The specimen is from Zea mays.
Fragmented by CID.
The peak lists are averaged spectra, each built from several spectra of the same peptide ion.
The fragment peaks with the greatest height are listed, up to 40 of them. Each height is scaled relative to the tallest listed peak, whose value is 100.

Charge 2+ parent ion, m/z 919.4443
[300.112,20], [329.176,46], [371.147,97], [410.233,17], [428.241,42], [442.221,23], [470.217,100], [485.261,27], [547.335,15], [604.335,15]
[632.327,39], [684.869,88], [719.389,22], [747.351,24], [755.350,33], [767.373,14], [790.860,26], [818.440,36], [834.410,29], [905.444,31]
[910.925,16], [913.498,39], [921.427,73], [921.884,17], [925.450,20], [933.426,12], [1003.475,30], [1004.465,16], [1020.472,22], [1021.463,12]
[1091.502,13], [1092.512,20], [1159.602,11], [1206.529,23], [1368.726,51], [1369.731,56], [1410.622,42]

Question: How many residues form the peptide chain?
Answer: The peptide is 19 residues long.

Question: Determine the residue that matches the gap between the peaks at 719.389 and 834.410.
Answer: The observed gap, 115.021, agrees with the residue mass of asparagine (N) with deamidation, 115.027.

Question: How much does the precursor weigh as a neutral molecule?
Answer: The neutral mass is 1836.874 Da, from (m/z − 1.00728) × 2.

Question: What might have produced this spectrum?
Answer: GTVAVGFDADAN(deam)GDVTTVK
Certainty: firm

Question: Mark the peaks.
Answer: {"b4": 329.176, "b5-H2O": 410.233, "b5": 428.241, "b6": 485.261, "y5": 547.335, "a7": 604.335, "b7": 632.327, "y7": 719.389, "b8": 747.351, "y15 2+": 755.350, "y16 2+": 790.860, "y8": 834.410, "y9": 905.444, "prec-NH3 2+": 910.925, "b10": 933.426, "b11": 1004.465, "y10": 1020.472, "y10 isotope": 1021.463, "y11": 1091.502, "y12": 1206.529, "y14": 1410.622}

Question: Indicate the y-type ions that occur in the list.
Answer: y5, y7, y8, y9, y10, y11, y12, y14, y15 and y16.

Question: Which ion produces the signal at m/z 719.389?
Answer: m/z 719.389 is labelled y7, which refers to the last 7 residues (GDVTTVK), charge 1+.

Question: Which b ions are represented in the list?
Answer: b4, b5, b6, b7, b8, b10 and b11.